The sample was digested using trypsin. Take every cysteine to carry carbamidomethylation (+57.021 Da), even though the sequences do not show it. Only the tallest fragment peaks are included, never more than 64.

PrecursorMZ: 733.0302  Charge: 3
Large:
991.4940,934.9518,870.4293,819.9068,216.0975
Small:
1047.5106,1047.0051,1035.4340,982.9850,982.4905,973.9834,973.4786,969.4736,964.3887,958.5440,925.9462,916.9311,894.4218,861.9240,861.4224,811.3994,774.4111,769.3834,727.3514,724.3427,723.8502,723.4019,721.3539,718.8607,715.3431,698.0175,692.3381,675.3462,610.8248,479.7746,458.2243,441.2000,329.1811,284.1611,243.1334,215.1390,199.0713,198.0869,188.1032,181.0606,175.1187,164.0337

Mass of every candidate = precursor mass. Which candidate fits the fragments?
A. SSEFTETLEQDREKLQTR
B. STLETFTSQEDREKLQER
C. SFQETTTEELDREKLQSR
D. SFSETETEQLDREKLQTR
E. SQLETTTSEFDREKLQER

E, SQLETTTSEFDREKLQER. The number of matched b and y ions is 1 for A, 3 for B, 1 for C, 1 for D and 14 for E.

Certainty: very high
Annotation:
991.4940	y16++
216.0975	b2+
934.9518	y15++
870.4293	y14++
819.9068	y13++
329.1811	b3+
769.3834	y12++
925.9462	y15-H2O++
982.9850	y16-NH3++
982.4905	y16-H2O++
199.0713	b2-NH3+
718.8607	y11++
175.1187	y1+
479.7746	y7++
1047.5106	y17-NH3++ 13C
1047.0051	y17-NH3++
243.1334	int(LE)
861.9240	y14-NH3++
458.2243	b4+
198.0869	b2-H2O+
610.8248	y9++
188.1032	a2+
861.4224	y14-H2O++
675.3462	y10++
958.5440	y7+
811.3994	y13-NH3++
215.1390	int(LE-CO)
441.2000	b4-NH3+
727.3514	p-NH3+++